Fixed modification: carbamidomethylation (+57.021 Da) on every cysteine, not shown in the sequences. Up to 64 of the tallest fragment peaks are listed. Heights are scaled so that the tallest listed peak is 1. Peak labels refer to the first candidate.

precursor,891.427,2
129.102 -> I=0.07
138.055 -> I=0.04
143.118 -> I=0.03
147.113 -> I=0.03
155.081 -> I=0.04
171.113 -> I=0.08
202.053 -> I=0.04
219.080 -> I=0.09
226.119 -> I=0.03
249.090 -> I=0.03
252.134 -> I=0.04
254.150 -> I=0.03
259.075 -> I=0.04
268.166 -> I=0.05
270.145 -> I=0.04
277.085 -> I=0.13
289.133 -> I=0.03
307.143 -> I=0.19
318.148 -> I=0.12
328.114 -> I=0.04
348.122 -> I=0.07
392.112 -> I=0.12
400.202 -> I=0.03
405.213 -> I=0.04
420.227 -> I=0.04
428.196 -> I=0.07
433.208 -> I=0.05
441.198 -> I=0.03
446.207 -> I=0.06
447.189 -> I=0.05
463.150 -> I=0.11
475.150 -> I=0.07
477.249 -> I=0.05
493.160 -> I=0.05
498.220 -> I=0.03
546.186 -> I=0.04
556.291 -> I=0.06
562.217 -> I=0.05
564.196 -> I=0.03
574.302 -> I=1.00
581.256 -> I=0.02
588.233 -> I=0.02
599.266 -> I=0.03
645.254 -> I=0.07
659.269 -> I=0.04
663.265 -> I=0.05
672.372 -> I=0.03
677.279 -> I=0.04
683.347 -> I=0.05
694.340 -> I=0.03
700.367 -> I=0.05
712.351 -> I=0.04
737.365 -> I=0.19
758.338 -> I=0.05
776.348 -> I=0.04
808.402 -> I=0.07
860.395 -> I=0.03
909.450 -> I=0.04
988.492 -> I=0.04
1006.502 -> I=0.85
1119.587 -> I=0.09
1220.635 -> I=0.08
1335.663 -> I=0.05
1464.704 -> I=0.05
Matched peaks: 147.11 y1, 307.14 y2, 420.23 y3, 477.25 y4, 574.30 y5, 737.37 y6, 808.40 y7, 909.45 y8, 1006.50 y9, 1119.59 y10, 1220.64 y11, 1335.66 y12, 1464.70 y13, 171.11 b2, 318.15 b3, 447.19 b4, 562.22 b5, 663.27 b6, 776.35 b7, 129.10 y1-H2O, 289.13 y2-H2O, 988.49 y9-H2O, 254.15 b3-CH4SO, 498.22 b5-CH4SO, 599.27 b6-CH4SO, 645.25 b6-H2O, 712.35 b7-CH4SO, 758.34 b7-H2O, 143.12 a2, 155.08 PG internal, 219.08 AM[Oxidation] internal, 249.09 M[Oxidation]E-CO internal, 252.13 PTA-H2O internal, 259.08 M[Oxidation]E-H2O internal, 268.17 PGL internal, 270.15 PTA internal, 277.09 M[Oxidation]E internal, 348.12 AM[Oxidation]E internal, 392.11 M[Oxidation]ED internal, 428.20 PGLC internal, 433.21 PTAY internal, 463.15 AM[Oxidation]ED internal, 493.16 M[Oxidation]EDT internal
Likeliest peptide: VAM[Oxidation]EDTLPTAYPGLCK
Reliability: 0.99
Molecular formula: C77H124N18O26S2 | Theoretical neutral mass: 1780.8376 Da | Explained intensity: 84% | Bond coverage: 14 of 15 | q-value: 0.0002 | From protein: Probable glycine dehydrogenase (decarboxylating) subunit 2 (gcvPB, B5Y9D3) | Residues: 361-376 | Organism: Coprothermobacter proteolyticus | Order not fixed by the main ion series: V1-A2

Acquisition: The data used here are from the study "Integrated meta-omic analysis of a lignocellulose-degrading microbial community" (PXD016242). Proteins were digested with trypsin. The spectra come from Q Exactive, and fragmentation was by HCD.